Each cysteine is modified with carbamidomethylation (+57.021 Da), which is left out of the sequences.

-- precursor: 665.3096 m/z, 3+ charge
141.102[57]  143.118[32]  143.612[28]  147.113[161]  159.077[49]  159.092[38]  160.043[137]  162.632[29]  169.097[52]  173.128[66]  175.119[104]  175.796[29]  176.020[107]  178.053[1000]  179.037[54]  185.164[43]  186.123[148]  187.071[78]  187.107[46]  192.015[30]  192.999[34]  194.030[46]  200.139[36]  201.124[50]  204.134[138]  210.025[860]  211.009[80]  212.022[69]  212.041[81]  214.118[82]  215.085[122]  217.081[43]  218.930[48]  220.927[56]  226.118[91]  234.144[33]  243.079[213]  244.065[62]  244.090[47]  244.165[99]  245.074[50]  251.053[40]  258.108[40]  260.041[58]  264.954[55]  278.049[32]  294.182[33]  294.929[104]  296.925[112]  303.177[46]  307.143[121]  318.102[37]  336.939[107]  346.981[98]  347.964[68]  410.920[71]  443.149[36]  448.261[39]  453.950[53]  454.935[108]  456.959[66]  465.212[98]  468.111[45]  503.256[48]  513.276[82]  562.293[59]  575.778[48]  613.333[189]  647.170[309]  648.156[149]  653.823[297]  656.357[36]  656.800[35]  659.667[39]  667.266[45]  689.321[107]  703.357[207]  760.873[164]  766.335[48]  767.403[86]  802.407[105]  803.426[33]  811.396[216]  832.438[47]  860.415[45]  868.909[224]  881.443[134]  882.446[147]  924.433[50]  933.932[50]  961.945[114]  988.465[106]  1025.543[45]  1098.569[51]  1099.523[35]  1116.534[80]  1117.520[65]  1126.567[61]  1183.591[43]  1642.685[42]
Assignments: y1+ = 147.113 | y2+ = 307.143 | y4+ = 465.212 | y6+ = 667.266 | y7+ = 766.335 | y10++ = 575.778 | y12++ = 653.823 | y13++ = 703.357 | y14++ = 760.873 | y15++ = 811.396 | y16++ = 868.909 | y18++ = 961.945 | b3+ = 258.108 | y17-H2O++ = 924.433
First choice: AGEDTDVGVIRDVSDGTCK [99%]
Mods: only the fixed ones; Chemical formula: C79H132N24O34S; Error: +0.6 ppm; Bonds covered: 12 of 18; Source protein: Putative transcription elongation factor SPT5 homolog 1 (At4g08350, Q9STN3); Position in protein: 947-965; Order not shown by the fragments: G2-E3, G8-V9, I10-D12, S14-D15, G16-T17

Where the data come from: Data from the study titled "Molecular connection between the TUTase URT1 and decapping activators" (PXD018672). Species of origin: Arabidopsis thaliana. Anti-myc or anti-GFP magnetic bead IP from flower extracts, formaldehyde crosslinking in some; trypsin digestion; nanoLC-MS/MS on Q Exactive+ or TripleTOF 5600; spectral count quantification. Digested with trypsin.